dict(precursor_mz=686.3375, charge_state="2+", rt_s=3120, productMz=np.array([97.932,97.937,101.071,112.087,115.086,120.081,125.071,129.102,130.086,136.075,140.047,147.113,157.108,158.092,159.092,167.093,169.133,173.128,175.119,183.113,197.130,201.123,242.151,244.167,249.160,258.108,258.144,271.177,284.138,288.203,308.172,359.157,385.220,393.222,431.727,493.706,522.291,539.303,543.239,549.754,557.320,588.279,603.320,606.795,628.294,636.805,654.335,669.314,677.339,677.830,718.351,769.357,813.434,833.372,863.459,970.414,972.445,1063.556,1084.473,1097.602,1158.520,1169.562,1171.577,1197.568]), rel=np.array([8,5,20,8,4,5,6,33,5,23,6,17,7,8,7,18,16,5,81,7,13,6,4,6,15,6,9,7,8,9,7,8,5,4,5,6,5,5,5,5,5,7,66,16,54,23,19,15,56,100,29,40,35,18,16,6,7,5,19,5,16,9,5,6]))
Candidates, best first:
- VPWRDDSNNIR: 0.90
PTMs: none | Formula: C58H90N20O19 | Calculated mass: 1370.6691 Da | Mass error: -6.3 ppm | Explained intensity: 64% | Bond coverage: 7 of 10 | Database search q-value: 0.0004 | Protein match: Glutamate dehydrogenase (NEMVEDRAFT_v1g227888, A7RFX2) | Position in protein: 71-81 | Measured neutral mass: 1370.660 Da | Order not shown by the fragments: W3-R4, S7-N9
Matched peaks: imm. R-NH3 112.087 | y1-H2O 157.108 | y1-NH3 158.092 | imm. W 159.092 | a2 169.133 | y1 175.119 | b2 197.130 | y2-NH3 271.177 | int. PW 284.138 | y2 288.203 | y3-NH3 385.220 | b4 539.303 | y9++ 588.279 | y5 603.320 | y10-NH3++ 628.294 | y10++ 636.805 | b5 654.335 | precursor-H2O++ 677.339 | precursor-NH3++ 677.830 | y6 718.351 | b6 769.357 | y7 833.372 | y8-NH3 972.445 | b9 1084.473 | y9-NH3 1158.520 | a10 1169.562 | b10 1197.568

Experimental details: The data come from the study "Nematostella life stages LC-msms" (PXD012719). Species: Nematostella vectensis. Enzymatic digestion was performed using trypsin. Instrument = Q Exactive; fragmentation = HCD.